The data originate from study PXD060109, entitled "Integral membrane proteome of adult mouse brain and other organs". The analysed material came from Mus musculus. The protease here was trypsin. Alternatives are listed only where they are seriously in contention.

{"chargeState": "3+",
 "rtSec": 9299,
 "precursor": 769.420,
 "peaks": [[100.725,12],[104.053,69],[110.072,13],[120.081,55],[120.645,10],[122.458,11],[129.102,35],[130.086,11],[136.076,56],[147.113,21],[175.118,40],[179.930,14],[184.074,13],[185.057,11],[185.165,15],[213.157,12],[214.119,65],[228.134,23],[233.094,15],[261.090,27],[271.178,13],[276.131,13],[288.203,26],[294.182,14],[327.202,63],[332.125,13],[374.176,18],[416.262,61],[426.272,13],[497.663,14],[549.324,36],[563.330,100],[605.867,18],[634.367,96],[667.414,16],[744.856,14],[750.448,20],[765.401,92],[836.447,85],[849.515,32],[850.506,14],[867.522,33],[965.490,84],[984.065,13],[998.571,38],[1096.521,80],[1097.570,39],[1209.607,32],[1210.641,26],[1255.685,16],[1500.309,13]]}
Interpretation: VNLVQLTVMVLMEAMAFGAIR
P(correct): 0.99
Modifications: none
Molecular formula: C103H176N26O27S3
Backbone bonds with an ion: 16 of 20
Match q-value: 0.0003
Precursor neutral mass: 2305.238 Da
Peak labels: 104.053 [immonium M]; 120.081 [immonium F]; 175.118 [y1]; 214.119 [b2]; 228.134 [int NL]; 233.094 [int ME-28]; 261.090 [int ME]; 271.178 [y2-17]; 288.203 [y2]; 327.202 [b3]; 332.125 [int MEA]; 374.176 [int LME]; 416.262 [y4]; 426.272 [b4]; 563.330 [y5]; 634.367 [y6]; 667.414 [b6]; 750.448 [b7-18]; 765.401 [y7]; 836.447 [y8]; 849.515 [b8-18]; 850.506 [b8-17]; 867.522 [b8]; 965.490 [y9]; 998.571 [b9]; 1096.521 [y10]; 1209.607 [y11]